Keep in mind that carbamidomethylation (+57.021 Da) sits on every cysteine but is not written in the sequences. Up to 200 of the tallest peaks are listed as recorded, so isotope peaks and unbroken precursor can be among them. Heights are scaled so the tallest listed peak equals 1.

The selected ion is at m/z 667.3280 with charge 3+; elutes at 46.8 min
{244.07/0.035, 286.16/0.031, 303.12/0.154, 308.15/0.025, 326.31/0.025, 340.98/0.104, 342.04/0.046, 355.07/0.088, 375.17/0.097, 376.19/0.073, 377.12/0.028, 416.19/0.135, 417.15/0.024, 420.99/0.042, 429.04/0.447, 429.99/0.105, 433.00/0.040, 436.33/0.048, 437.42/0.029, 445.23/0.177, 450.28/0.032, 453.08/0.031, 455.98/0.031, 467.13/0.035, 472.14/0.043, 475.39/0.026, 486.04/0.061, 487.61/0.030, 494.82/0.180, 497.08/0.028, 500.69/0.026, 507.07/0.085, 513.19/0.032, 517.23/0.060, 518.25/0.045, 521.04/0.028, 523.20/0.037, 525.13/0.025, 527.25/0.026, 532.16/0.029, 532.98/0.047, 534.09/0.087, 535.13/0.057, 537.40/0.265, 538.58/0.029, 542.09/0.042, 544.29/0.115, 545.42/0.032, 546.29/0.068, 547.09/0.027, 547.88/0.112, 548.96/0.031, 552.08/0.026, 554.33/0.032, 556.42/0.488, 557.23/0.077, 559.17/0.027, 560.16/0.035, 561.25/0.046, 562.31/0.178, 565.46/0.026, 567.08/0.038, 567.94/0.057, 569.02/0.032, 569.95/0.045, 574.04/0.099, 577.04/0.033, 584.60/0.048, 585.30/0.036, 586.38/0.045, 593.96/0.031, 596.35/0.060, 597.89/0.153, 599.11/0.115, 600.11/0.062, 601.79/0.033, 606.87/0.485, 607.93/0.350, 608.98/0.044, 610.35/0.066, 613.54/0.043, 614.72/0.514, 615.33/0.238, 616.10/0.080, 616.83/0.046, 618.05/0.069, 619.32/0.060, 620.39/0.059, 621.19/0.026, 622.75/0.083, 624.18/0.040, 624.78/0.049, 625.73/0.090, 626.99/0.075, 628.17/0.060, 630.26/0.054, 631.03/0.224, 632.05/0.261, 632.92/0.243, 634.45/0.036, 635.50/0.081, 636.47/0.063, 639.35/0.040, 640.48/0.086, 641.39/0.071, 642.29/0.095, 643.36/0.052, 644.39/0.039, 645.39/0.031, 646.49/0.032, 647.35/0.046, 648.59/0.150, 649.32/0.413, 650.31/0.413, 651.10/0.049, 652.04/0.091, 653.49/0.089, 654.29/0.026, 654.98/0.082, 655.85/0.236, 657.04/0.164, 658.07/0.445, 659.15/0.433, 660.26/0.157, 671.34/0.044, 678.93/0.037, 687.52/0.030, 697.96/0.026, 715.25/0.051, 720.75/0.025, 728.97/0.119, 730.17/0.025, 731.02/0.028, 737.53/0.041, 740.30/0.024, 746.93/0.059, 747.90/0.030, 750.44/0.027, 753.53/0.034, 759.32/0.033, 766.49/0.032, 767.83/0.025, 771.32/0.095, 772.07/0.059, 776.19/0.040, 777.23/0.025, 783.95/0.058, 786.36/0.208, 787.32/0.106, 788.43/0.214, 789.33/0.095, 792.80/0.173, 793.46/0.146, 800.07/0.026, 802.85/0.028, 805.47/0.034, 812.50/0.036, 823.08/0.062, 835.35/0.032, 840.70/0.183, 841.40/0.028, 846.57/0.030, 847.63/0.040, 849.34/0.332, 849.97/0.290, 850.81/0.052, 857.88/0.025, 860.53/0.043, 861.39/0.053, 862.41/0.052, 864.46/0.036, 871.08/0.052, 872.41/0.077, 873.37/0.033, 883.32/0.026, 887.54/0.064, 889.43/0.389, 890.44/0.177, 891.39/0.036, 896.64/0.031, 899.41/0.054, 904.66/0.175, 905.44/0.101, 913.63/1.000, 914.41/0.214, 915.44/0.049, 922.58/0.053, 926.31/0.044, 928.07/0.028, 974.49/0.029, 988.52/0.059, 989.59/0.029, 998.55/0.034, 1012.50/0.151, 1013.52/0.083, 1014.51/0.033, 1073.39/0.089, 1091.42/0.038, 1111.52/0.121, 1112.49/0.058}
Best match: AHVSIYDPEVTEDQIQR
Probability correct: 99%
PTMs: none; Elemental formula: C86H134N24O31; Matched intensity: 30%; Backbone bonds with an ion: 9 of 16
What each peak is:
- y2, 303.12
- y3, 416.19
- y4, 544.29
- y6, 788.43
- y7, 889.43
- y7 2+, 445.23
- y8, 988.52
- y8 2+, 494.82
- b3, 308.15
- b7, 786.36
- b9, 1012.50
- b9 2+, 507.07
- b10, 1111.52
- b10 2+, 556.42
- b11 2+, 606.87
- b13 2+, 728.97
- b14 2+, 792.80
- b15 2+, 849.34
- b16 2+, 913.63
- y5-NH3, 642.29
- y6-NH3, 771.32
- b11-H2O 2+, 597.89
- y3 iso1, 417.15
- y4 iso1, 545.42
- y5-NH3 iso1, 643.36
- b7 iso1, 787.32
- y6 iso1, 789.33
- y7 iso1, 890.44
- y8 iso1, 989.59
- b9 iso1, 1013.52
- b10 iso1, 1112.49

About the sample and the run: Cleavage enzyme: trypsin. Fragmented using CID. Fragments were measured at unit resolution, so match them within 0.5 m/z.